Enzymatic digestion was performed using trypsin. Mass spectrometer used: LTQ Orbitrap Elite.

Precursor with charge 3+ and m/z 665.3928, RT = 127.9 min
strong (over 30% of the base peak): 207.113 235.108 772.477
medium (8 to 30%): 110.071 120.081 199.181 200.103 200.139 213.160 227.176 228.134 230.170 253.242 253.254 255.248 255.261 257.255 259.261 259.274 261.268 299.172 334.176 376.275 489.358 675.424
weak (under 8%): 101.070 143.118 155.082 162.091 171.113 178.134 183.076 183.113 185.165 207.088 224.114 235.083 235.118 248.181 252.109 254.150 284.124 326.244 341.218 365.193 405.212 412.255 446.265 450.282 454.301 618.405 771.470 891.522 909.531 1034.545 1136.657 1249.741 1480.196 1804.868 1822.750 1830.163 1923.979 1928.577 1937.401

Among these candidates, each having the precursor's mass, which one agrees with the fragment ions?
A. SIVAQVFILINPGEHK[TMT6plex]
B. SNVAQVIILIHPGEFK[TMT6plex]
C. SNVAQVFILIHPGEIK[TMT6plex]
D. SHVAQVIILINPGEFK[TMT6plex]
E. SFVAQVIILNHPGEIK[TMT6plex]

E fits best. Matching b and y ions: 3 for A, 1 for B, 6 for C, 1 for D and 11 for E.

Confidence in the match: very strong
Peaks accounted for: 101.070 imm Q | 110.071 imm H | 120.081 imm F | 143.118 int(VA-CO) | 155.082 int(PG) | 171.113 int(VA) | 185.165 int(VI-CO) | 199.181 int(II-CO) | 200.103 int(AQ) | 200.139 int(QV-CO) | 207.113 a2 | 213.160 int(VI) | 224.114 int(NH-CO) | 227.176 int(II) | 228.134 int(QV) | 230.170 intact tag | 235.108 b2 | 235.118 int(HP) | 252.109 int(NH) | 284.124 int(PGE) | 299.172 int(VAQ) | 326.244 int(VII) | 334.176 b3 | 341.218 int(QVI) | 365.193 int(LNH) | 376.275 y1 | 405.212 b4 | 412.255 int(AQVI) | 446.265 y6-H2O 2+ | 454.301 int(QVII) | 489.358 y2 | 618.405 y3 | 675.424 y4 | 772.477 y5 | 891.522 y6-H2O | 909.531 y6 | 1136.657 y8 | 1249.741 y9